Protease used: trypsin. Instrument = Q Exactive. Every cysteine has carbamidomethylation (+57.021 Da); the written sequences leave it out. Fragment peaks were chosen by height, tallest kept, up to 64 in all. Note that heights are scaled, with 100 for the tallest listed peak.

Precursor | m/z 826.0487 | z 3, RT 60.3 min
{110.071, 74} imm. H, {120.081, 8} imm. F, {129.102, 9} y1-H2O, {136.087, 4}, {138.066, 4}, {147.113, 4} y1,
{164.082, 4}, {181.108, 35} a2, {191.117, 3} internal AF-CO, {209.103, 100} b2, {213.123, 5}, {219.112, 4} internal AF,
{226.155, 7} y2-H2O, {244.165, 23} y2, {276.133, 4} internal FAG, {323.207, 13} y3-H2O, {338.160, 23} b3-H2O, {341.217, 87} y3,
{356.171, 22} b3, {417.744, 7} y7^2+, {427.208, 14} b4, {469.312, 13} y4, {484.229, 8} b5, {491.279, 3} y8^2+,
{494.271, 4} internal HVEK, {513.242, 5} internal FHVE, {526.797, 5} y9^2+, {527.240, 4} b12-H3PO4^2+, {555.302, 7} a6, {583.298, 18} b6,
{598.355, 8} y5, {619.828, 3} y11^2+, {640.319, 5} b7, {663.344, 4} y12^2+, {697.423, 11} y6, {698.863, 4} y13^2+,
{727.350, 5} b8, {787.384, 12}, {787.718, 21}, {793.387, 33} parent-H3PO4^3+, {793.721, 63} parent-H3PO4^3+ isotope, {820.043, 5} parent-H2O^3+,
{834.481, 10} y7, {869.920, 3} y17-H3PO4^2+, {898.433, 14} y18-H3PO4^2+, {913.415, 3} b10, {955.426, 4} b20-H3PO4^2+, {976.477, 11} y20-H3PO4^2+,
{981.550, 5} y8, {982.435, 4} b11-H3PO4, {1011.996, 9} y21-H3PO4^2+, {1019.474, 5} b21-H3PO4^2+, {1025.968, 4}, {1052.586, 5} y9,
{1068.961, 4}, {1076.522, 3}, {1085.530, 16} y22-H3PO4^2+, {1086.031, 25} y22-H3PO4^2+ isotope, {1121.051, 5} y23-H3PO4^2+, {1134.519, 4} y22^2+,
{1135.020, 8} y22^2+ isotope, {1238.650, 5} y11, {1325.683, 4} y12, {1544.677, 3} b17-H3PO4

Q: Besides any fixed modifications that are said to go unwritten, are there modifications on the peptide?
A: Yes, the peptide is modified: phosphorylation on S11.

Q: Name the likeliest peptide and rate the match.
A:
1. HAFAGVGSGES(+79.97)ASGEAFHVEKPPK, near certain, 98%

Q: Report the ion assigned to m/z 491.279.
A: m/z 491.279 = y8^2+; the last 8 residues (FHVEKPPK), charge 2+.